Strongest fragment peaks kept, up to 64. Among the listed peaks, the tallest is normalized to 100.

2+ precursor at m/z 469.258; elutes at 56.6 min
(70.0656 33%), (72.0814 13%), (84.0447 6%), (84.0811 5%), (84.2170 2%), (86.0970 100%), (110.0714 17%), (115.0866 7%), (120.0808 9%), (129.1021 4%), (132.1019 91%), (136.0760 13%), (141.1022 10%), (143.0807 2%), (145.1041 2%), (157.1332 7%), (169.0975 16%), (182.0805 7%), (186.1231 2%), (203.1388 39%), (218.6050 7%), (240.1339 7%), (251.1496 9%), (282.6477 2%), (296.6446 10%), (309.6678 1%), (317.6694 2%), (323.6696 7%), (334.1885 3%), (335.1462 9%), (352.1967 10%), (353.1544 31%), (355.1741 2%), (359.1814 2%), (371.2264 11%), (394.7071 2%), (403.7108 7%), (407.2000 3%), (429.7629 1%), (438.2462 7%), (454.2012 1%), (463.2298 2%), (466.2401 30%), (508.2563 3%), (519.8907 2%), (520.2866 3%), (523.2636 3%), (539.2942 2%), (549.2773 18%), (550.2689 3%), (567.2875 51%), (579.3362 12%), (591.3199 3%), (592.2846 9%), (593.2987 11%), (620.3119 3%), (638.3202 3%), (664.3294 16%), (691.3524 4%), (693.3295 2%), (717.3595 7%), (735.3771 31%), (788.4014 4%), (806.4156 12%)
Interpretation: SQHLTPAAL - very strong
Molecular formula: C41H68N12O13 | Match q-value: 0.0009 | Organism: Homo sapiens | Neutral mass: 936.501 Da | Stretches of unproven order: S1-H3, P6-A7
What each peak is:
- 86.10: L/I immonium
- 132.10: y1
- 567.29: b5
- 203.14: y2
- 70.07: P immonium
- 735.38: b7
- 353.15: b3
- 466.24: b4
- 549.28: b5-H2O
- 110.07: H immonium
- 169.10: PA internal
- 806.42: b8
- 371.23: y4
- 352.20: HLT internal
- 141.10: PA-CO internal
- 335.15: b3-H2O
- 251.15: HL internal
- 403.71: b8^2
- 240.13: PAA internal
- 438.25: a4
- 115.09: AA-CO internal
- 717.36: b7-H2O
- 323.67: b6-H2O^2
- 84.04: Q-NH3 immonium
- 788.40: b8-H2O
- 334.19: HLT-H2O internal
- 143.08: AA internal
- 394.71: b8-H2O^2
- 539.29: a5

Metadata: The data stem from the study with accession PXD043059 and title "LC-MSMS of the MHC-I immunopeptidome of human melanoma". Taxonomy: Homo sapiens. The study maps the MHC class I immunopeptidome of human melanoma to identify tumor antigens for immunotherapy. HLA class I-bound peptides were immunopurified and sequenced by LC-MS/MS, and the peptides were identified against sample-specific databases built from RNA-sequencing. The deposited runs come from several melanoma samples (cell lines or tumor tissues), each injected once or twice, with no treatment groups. Experimental condition: extract: MHC class I immunoprecipitated peptides. There was no protease digestion in this experiment. The spectra were recorded on orbitrap.